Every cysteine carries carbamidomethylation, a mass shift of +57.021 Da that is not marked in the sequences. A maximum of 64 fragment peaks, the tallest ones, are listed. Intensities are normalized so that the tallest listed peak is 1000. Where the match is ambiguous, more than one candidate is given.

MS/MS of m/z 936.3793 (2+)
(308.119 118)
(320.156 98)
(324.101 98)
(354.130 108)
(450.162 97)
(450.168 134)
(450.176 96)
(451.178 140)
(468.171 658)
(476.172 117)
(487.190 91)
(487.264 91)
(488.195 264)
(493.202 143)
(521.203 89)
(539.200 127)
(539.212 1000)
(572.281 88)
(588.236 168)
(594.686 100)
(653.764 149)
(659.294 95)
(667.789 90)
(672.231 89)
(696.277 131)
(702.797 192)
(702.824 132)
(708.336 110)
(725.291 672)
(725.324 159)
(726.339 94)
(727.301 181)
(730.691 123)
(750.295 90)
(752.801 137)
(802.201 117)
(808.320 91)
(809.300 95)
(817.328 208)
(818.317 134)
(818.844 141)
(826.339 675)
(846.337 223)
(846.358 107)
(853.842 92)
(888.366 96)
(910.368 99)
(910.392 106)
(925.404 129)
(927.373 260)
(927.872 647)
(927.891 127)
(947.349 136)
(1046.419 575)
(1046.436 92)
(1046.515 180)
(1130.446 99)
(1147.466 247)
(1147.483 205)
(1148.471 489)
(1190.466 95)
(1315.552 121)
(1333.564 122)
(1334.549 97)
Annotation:
| m/z | ion |
|---|---|
| 354.13 | y(3) +DGY |
| 468.17 | y(4) +N |
| 539.21 | y(5) +A |
| 725.29 | y(6) +W |
| 826.34 | y(7) +T |
| 925.40 | y(8) +V |
| 818.32 | b(6) |
| 947.35 | b(7) +E |
| 1046.42 | b(8) +V |
| 1147.47 | b(9) +T |
| 1333.56 | b(10) +W |
| 702.80 | b(11)++ +A |
| 817.33 | b(13)++ +ND |
| 450.16 | y(4)-H2O |
| 521.20 | y(5)-H2O |
| 808.32 | y(7)-H2O |
| 809.30 | y(7)-NH3 |
| 1130.45 | b(9)-NH3 |
| 1315.55 | b(10)-H2O |
| 927.37 | precursor-H2O++ |
| 927.87 | precursor-NH3++ |
| 487.19 | WAND internal |
Ranked matches:
1. AKYPDY[+79.9663]EVTWANDGY [65%]
2. AKY[+79.9663]PDYEVTWANDGY [30%]
Localization is not certain.
Protein's organism: Homo sapiens | Measured neutral mass: 1870.744 Da

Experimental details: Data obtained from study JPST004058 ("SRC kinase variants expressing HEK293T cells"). The biological material was derived from Homo sapiens. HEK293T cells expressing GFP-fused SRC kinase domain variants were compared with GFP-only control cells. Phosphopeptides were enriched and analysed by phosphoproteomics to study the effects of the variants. Sample conditions: strain: HEK293T; material: cell lysate; extract: TiO2 phosphopeptide enrichment. Proteins were cut into peptides with trypsin.